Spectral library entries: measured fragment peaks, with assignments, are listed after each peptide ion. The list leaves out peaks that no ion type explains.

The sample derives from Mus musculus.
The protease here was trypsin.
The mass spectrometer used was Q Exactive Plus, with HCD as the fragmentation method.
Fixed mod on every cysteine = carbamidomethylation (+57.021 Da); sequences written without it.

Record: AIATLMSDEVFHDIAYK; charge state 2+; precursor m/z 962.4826
136.076	40	imm Y
147.113	38	y1
157.133	81	a2
173.092	24	int. AT
185.128	100	b2
187.144	22	int. TL-CO
215.138	23	int. TL
256.165	39	b3
268.165	52	int. IAT-H2O
286.176	25	int. IAT
310.176	38	y2
339.202	84	b4-H2O
357.214	56	b4
381.211	31	y3
452.286	38	b5-H2O
494.297	24	y4
609.325	28	y5
746.385	48	y6
893.450	55	y7
992.520	22	y8
1121.555	27	y9
1236.582	33	y10
1323.621	90	y11
1430.667	23	b13
1454.663	85	y12
1567.741	32	y13
1568.746	39	y13 13C
1668.782	15	y14
How sure: 0.99

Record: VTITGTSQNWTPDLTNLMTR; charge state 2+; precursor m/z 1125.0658
173.128	3	a2
175.119	12	y1
183.113	4	b2-H2O
187.144	3	int. TI-CO
201.124	6	b2
215.139	5	int. TI
216.098	4	int. SQ
276.167	5	y2
296.197	7	b3-H2O
407.207	7	y3
415.256	4	b4
520.294	5	y4
555.314	3	b6-H2O
634.334	8	y5
735.384	12	y6
830.460	3	y7-H2O
848.468	24	y7
963.492	4	y8
1042.532	3	y9-H2O
1043.518	6	y9-NH3
1060.545	100	y9
1088.539	4	b10
1144.558	4	y10-NH3
1161.594	46	y10
1347.671	28	y11
1461.716	27	y12
1572.746	4	y13-NH3
1589.770	9	y13
1659.790	3	y14-NH3
1676.803	20	y14
1777.839	6	y15
1817.859	3	y16-NH3
1834.867	12	y16
1935.932	5	y17
How sure: 0.99